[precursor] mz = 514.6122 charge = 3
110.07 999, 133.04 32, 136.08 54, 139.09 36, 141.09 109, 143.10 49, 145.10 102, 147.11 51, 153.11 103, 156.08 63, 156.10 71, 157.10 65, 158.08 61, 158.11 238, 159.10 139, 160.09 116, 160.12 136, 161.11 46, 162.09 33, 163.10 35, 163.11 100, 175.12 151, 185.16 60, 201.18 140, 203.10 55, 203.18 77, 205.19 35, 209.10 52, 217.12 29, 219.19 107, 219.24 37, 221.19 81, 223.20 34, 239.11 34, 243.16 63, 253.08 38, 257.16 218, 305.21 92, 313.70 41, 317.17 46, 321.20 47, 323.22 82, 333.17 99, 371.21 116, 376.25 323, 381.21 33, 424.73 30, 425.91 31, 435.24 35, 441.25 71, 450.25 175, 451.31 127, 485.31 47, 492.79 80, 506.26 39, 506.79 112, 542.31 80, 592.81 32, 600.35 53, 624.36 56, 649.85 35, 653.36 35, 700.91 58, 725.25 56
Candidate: (itraq8)-AHLDTGLAHTTT
Estimated probability: 0.95
Monoisotopic mass: 1540.8152 Da
Precursor error: -0.3 ppm
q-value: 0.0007
Source protein: Large ribosomal subunit protein uL18 (C7M84_023450, A0A3R7MQM8)
Residues: 144-155
Taxon: Penaeus vannamei
Neutral mass: 1540.815 Da
Fragment annotation: immonium H 110.07 | y2-H2O 203.10 | b2(2+) 257.16 | b3(2+) 313.70 | b4(2+) 371.21 | b1 376.25 | b6-H2O(2+) 441.25 | b6(2+) 450.25 | a2 485.31 | b7(2+) 506.79 | b8(2+) 542.31

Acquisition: Species sampled: Penaeus vannamei. Recorded for this sample: material: hepatopancreas; treatment: white spot syndrome virus infection; time: 12 h post infection. Protease for the digest: trypsin. The instrument was Q Exactive HF.